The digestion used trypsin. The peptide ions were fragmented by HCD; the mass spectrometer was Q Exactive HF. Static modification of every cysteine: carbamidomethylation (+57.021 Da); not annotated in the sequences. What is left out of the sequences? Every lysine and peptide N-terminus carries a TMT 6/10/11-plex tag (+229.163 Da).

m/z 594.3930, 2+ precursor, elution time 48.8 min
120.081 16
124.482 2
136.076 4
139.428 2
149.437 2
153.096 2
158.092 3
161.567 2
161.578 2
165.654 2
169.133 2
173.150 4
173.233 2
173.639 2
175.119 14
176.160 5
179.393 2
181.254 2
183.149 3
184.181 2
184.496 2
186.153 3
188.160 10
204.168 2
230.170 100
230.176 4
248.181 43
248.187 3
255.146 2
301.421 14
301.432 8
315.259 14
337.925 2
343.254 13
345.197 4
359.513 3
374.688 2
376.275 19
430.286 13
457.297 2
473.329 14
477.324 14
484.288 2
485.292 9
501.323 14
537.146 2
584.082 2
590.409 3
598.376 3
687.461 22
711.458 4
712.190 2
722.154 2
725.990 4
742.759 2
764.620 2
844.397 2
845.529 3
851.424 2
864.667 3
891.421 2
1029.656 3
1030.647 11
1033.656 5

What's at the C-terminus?
Lysine (K).

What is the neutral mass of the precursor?
1186.771 Da, from (m/z − 1.00728) × 2.

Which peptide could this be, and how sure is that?
ISAPLTK 0.99

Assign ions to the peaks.
intact tag	230.170
a1	315.259
b1	343.254
y1	376.275
b2	430.286
a3	473.329
y2	477.324
b3	501.323
y3	590.409
b4	598.376
y4	687.461
b5	711.458
y6	845.529

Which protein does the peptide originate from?
Flotillin-2 (Flot2, Q60634), residues 371 to 377.